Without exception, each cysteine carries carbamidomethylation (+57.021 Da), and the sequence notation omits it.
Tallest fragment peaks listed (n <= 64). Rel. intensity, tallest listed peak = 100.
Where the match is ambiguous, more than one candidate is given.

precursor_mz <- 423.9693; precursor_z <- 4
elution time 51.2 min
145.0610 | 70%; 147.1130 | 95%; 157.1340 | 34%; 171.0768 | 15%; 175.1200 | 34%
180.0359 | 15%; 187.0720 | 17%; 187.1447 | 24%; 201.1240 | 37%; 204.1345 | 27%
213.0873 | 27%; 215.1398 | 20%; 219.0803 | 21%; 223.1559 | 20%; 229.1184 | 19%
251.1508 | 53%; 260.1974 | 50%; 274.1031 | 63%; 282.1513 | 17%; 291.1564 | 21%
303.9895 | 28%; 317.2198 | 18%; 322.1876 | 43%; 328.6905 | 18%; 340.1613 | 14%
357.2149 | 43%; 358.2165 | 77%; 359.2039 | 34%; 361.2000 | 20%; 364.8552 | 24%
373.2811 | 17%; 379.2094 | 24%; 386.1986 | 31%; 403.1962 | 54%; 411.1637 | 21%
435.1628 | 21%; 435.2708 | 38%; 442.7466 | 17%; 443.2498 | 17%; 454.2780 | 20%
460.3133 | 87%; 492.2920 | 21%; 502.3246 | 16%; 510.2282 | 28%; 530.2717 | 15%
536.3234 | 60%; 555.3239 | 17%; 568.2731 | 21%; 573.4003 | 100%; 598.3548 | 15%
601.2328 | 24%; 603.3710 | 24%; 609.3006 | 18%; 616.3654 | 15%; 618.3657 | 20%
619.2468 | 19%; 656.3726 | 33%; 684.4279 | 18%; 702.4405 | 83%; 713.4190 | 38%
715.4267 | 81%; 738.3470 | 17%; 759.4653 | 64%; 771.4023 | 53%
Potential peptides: {"DGTHVVEALDTTHIGK": 0.99}
Formula: C72H117N21O26
Precursor mass error: +0.1 ppm
Matched intensity: 27%
Bonds covered: 13 of 15
Protein match: Coagulation factor XIII A chain (F13A1, F1MW44)
Protein positions: 448-463
Organism: Bos taurus
Observed mass: 1691.848 Da
What each peak is: 147.11: y1 | 145.06: a2 | 274.10: b3 | 771.40: y7 | 656.37: y6 | 386.20: y7²⁺ | 510.23: b5 | 204.13: y2 | 411.16: b4 | 454.28: y4 | 609.30: b6 | 317.22: y3 | 328.69: y6²⁺ | 555.32: y5 | 738.35: b7 | 443.25: y8²⁺ isotope | 442.75: y8²⁺ | 340.16: TTH internal

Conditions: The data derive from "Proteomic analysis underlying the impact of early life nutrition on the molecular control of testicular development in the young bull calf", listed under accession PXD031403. The specimen is from Bos taurus. The proteins were cleaved with trypsin. Which instrument and fragmentation? Q Exactive and HCD.